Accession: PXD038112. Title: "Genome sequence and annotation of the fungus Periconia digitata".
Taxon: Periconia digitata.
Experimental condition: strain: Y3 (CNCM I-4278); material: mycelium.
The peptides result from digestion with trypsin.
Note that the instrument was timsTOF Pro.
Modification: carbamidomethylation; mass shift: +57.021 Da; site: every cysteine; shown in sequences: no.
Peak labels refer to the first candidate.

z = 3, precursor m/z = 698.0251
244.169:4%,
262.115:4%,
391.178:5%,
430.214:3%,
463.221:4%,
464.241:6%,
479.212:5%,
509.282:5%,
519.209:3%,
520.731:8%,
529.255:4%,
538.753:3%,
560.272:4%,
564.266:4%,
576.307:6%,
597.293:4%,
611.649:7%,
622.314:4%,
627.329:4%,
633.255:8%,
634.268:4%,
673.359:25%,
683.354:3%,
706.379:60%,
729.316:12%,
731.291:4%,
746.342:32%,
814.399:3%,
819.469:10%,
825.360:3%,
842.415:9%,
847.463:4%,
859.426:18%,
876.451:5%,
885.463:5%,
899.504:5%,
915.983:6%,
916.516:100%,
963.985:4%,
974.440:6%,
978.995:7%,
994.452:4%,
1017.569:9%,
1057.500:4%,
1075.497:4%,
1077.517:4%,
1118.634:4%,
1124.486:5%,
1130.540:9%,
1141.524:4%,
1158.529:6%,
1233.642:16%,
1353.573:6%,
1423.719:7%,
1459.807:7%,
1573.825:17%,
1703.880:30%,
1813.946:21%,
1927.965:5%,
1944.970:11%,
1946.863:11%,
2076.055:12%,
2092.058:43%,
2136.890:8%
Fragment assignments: 244.169 -> y2 +PK, 706.379 -> y6, 819.469 -> y7 +L, 916.516 -> y8 +P, 1017.569 -> y9 +T, 509.282 -> y9²⁺, 1118.634 -> y10 +T, 1233.642 -> y11 +D, 1459.807 -> y13 +LI, 1573.825 -> y14 +N, 915.983 -> y16²⁺ +QE, 1944.970 -> y17 +N, 262.115 -> b2 +FN, 519.209 -> b4 +QE, 633.255 -> b5 +N, 746.342 -> b6 +L, 859.426 -> b7 +I, 974.440 -> b8 +D, 1075.497 -> b9 +T, 899.504 -> y8-NH3, 1813.946 -> y16-NH3, 963.985 -> y17-H2O²⁺, 729.316 -> b6-NH3, 842.415 -> b7-NH3, 1057.500 -> b9-H2O, 1158.529 -> b10-H2O, 1927.965 -> b17-H2O, 2092.058 -> precursor, 673.359 -> int PLPDHI
What it could be:
1. FNQENLIDTTPLPDHIPK - near certain, 99%
Theoretical neutral mass: 2091.0637 Da
Mass error: -4.9 ppm
Intensity explained: 68%
Cleavages seen: 12 of 17
Protein: CHCH domain-containing protein (PDIGIT_LOCUS4181, A0A9W4XGL2)
Location: 39-56
Organism: Periconia digitata
Order not fixed by the main ion series: Q3-E4, P13-I16, P17-K18